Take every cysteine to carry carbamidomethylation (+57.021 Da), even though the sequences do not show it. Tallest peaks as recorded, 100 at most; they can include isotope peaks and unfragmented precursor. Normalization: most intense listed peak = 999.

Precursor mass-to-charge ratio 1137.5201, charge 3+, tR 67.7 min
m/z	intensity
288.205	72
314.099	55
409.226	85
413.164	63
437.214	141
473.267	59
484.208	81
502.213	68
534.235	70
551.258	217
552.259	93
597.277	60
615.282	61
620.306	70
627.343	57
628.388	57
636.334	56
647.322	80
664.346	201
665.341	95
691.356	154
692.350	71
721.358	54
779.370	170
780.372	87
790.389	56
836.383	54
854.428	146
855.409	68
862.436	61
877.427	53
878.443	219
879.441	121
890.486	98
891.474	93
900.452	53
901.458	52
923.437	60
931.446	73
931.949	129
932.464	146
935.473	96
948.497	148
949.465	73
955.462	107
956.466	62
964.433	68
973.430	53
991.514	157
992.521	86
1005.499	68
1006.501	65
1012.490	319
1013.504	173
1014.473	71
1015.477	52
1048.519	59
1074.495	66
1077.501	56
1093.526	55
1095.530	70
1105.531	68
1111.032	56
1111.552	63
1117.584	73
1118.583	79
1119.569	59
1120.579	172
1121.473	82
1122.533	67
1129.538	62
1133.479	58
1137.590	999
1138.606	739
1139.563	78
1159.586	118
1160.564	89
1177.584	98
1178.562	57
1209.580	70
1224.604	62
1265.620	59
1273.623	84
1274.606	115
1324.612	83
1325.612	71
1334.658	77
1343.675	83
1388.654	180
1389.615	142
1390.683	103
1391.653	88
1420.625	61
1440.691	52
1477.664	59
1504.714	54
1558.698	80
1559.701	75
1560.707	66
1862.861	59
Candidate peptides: {"EDSVALYDAIM(ox)NAGQEEGIDNFGTYAM(ox)NALR": "90%"}
Elemental formula: C144H220N38O54S2
Theoretical neutral mass: 3409.5079 Da
Matched intensity: 20%
Bonds covered: 11 of 30
Species: Homo sapiens
Order taken from the database: E1-A5, L6-A9, M11-I19, N21-F22, M27-A29, L30-R31
Marked peaks:
| m/z | ion |
|---|---|
| 288.205 | y2 |
| 620.306 | y5 |
| 691.356 | y6 |
| 854.428 | y7 |
| 955.462 | y8 |
| 1012.490 | y9 |
| 1273.623 | y11 |
| 1388.654 | y12 |
| 502.213 | b5 |
| 964.433 | b9 |
| 1077.501 | b10 |
| 891.474 | y8-CH4SO |
| 948.497 | y9-CH4SO |
| 1389.615 | y25-H2O 2+ |
| 314.099 | b3-H2O |
| 413.164 | b4-H2O |
| 484.208 | b5-H2O |
| 597.277 | b6-H2O |
| 956.466 | y8 isotope |

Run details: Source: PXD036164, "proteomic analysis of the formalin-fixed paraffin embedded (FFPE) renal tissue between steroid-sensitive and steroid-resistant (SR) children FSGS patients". Species sampled: Homo sapiens. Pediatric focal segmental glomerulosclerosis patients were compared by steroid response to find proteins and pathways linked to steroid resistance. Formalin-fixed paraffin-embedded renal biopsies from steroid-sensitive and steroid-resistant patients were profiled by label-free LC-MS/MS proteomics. Sample details: material: kidney biopsy, formalin-fixed paraffin-embedded; clinical group: focal segmental glomerulosclerosis (children). Peptides were generated by digestion with trypsin. The peptide ions were fragmented by HCD; the mass spectrometer was Q Exactive HF.